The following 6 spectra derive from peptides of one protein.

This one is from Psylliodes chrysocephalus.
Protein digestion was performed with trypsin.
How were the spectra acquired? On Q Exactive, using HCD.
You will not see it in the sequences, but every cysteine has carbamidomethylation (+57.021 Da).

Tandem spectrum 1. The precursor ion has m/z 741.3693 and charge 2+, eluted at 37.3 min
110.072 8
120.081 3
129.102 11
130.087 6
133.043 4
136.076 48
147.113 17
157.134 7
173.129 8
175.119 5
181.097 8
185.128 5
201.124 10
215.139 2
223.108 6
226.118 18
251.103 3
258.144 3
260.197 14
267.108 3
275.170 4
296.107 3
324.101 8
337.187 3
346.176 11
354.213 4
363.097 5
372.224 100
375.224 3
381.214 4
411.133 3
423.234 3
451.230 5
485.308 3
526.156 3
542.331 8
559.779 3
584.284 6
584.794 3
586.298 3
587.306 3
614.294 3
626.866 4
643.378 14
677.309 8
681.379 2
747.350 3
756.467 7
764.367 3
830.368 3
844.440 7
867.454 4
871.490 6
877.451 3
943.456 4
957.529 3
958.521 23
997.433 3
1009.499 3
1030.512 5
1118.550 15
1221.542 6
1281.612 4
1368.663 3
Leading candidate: LSYCSDITGIPQK
Assignment confidence: almost certain
Peak identities: {"y1": 147.113, "y2": 275.170, "y3": 372.224, "y4": 485.308, "y5": 542.331, "y6": 643.378, "y7": 756.467, "y8": 871.490, "y9": 958.521, "y10": 1118.550, "y10^2+": 559.779, "y11": 1281.612, "b2": 201.124, "b9": 997.433, "y1-H2O": 129.102, "y1-NH3": 130.087, "y2-NH3": 258.144, "y3-H2O": 354.213, "b3-H2O": 346.176, "a2": 173.129, "int IT": 215.139, "int SY-CO": 223.108, "int PQ": 226.118, "int SY": 251.103, "int YC-CO": 296.107, "int YC": 324.101, "int CSD": 363.097, "int SYC": 411.133, "immonium C(cam)": 133.043, "immonium Y": 136.076}

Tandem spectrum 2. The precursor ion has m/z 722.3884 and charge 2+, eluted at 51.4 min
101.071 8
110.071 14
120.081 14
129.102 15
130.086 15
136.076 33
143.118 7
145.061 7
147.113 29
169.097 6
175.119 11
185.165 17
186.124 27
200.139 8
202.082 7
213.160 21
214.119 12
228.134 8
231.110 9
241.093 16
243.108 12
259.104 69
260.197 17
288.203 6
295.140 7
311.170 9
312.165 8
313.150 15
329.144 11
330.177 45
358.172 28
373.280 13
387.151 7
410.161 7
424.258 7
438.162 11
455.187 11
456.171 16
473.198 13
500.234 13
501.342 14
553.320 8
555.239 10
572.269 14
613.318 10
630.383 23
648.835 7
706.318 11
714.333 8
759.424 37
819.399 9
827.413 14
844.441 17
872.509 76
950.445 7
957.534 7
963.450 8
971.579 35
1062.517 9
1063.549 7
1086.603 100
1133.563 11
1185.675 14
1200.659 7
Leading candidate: GSNVDVLEEQLIK
Assignment confidence: almost certain
Peak identities: {"y1": 147.113, "y2": 260.197, "y3": 373.280, "y4": 501.342, "y5": 630.383, "y6": 759.424, "y7": 872.509, "y8": 971.579, "y9": 1086.603, "y10": 1185.675, "b2": 145.061, "b3": 259.104, "b4": 358.172, "b5": 473.198, "b6": 572.269, "y1-H2O": 129.102, "y1-NH3": 130.086, "b3-H2O": 241.093, "b5-H2O": 455.187, "b5-NH3": 456.171, "b6-NH3": 555.239, "a3": 231.110, "a4": 330.177, "int VL-CO": 185.165, "int NV-CO": 186.124, "int SN": 202.082, "int VL": 213.160, "int NV": 214.119, "int NVD": 329.144, "int EEQ": 387.151, "int LEEQ": 500.234, "immonium Q": 101.071}

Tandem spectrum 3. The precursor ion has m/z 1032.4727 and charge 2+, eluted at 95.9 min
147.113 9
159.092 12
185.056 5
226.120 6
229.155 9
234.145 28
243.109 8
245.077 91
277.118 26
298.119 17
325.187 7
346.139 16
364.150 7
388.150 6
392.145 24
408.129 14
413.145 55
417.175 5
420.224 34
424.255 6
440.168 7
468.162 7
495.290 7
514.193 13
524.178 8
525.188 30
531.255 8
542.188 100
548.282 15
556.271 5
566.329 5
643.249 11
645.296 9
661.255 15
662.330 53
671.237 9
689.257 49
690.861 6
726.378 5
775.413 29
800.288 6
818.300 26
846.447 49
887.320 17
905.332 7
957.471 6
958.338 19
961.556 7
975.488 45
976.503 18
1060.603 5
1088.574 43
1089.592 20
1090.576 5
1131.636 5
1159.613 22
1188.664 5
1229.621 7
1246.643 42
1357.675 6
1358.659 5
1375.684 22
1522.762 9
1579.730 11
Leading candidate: [-17.0265]-QWDEFESALEALNQWSK
Assignment confidence: almost certain
Peak identities: {"y1": 147.113, "y2": 234.145, "y3": 420.224, "y4": 548.282, "y5": 662.330, "y6": 775.413, "y7": 846.447, "y8": 975.488, "y9": 1088.574, "y10": 1159.613, "y11": 1246.643, "y12": 1375.684, "y13": 1522.762, "b2": 298.119, "b3": 413.145, "b4": 542.188, "b5": 689.257, "b6": 818.300, "b7": 905.332, "y4-NH3": 531.255, "y5-NH3": 645.296, "y8-H2O": 957.471, "y11-NH3": 1229.621, "y12-H2O": 1357.675, "y12-NH3": 1358.659, "b4-H2O": 524.178, "b6-H2O": 800.288, "b7-H2O": 887.320, "a4": 514.193, "int NQ": 243.109, "int DE": 245.077, "int EF": 277.118, "int FES-H2O": 346.139, "int FES": 364.150, "int DEF": 392.145, "immonium W": 159.092}

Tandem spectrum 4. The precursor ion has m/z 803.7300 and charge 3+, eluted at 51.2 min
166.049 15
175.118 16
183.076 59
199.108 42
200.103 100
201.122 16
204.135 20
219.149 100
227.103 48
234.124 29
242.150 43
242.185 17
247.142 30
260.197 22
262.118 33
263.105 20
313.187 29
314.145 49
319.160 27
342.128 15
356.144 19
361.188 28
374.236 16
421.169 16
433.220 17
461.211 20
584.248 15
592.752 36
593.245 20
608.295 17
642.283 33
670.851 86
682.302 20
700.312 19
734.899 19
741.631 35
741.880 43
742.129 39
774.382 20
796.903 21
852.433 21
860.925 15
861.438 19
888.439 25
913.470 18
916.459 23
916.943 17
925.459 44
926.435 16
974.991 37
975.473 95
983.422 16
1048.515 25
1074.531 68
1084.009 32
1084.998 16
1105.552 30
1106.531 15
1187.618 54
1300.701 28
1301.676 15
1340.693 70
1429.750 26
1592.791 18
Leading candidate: AQNFVEQYEIIVSNHQQYAK
Assignment confidence: almost certain
Peak identities: {"y6": 774.382, "y7": 888.439, "y8": 975.473, "y9": 1074.531, "y10": 1187.618, "y11": 1300.701, "y12": 1429.750, "y13": 1592.791, "y13^2+": 796.903, "y14^2+": 860.925, "y15^2+": 925.459, "y16^2+": 974.991, "y17^2+": 1048.515, "y18^2+": 1105.552, "b2": 200.103, "b3": 314.145, "b4": 461.211, "y2-NH3": 201.122, "y14-NH3^2+": 852.433, "y15-H2O^2+": 916.459, "y15-NH3^2+": 916.943, "b2-NH3": 183.076, "a4": 433.220, "int FV-CO": 219.149, "int NF-CO": 234.124, "int FV": 247.142, "int NF": 262.118, "int NFV": 361.188, "int EQY": 421.169}

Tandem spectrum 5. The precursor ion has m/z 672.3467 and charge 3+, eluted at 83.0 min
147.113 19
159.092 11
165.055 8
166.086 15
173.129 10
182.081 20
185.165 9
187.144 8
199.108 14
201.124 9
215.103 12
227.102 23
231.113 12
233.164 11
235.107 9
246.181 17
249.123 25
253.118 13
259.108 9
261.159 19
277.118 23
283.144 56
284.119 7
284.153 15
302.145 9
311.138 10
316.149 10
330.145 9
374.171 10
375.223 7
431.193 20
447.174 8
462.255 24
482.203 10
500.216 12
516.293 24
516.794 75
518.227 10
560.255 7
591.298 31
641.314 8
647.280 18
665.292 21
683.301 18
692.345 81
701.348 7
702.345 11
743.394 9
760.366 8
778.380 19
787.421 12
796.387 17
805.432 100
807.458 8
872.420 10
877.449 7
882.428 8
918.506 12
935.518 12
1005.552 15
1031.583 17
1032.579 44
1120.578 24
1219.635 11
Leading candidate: EFATSFIVDSILTESEVK
Assignment confidence: almost certain
Peak identities: {"y1": 147.113, "y2": 246.181, "y3": 375.223, "y4": 462.255, "y5": 591.298, "y6": 692.345, "y7": 805.432, "y8": 918.506, "y9": 1005.552, "y10": 1120.578, "y11": 1219.635, "b2": 277.118, "b6": 683.301, "b7": 796.387, "y7-H2O": 787.421, "b2-H2O": 259.108, "b3-H2O": 330.145, "b4-H2O": 431.193, "b5-H2O": 518.227, "b6-H2O": 665.292, "b7-H2O": 778.380, "b8-H2O": 877.449, "a2": 249.123, "int SI-CO": 173.129, "int SI": 201.124, "int VD": 215.103, "int FI-CO": 233.164, "int SF": 235.107, "int FI": 261.159, "int DSI": 316.149, "int TESE": 447.174}

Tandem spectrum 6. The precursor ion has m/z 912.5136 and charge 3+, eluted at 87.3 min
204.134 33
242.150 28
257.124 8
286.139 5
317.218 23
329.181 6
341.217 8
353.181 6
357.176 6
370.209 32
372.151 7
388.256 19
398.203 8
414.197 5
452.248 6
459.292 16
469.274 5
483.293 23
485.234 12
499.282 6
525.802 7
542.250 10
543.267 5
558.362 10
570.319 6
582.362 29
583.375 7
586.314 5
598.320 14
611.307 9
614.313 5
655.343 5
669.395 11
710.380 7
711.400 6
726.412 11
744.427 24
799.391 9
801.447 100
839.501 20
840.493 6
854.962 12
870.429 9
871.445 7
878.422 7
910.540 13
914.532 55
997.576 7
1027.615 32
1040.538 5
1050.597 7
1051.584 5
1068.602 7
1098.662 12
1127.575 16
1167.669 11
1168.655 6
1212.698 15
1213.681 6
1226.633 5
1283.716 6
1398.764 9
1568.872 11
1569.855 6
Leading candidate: LQQLVSGIASAVGLDANALLGGEVAALGK
Assignment confidence: almost certain
Peak identities: {"y2": 204.134, "y3": 317.218, "y4": 388.256, "y5": 459.292, "y6": 558.362, "y8": 744.427, "y9": 801.447, "y10": 914.532, "y11": 1027.615, "y12": 1098.662, "y13": 1212.698, "y15": 1398.764, "y17": 1568.872, "b2": 242.150, "b3": 370.209, "b4": 483.293, "b5": 582.362, "b6": 669.395, "b7": 726.412, "b8": 839.501, "b9": 910.540, "b10": 997.576, "b11": 1068.602, "b12": 1167.669, "b3-NH3": 353.181, "b11-H2O": 1050.597, "b11-NH3": 1051.584, "int QQ": 257.124, "int GLD": 286.139, "int SGIA": 329.181, "int QLV": 341.217, "int GLDA": 357.176, "int DANA": 372.151, "int LDAN": 414.197}

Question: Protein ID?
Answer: KASH domain-containing protein (PSYICH_LOCUS12718, A0A9P0D983).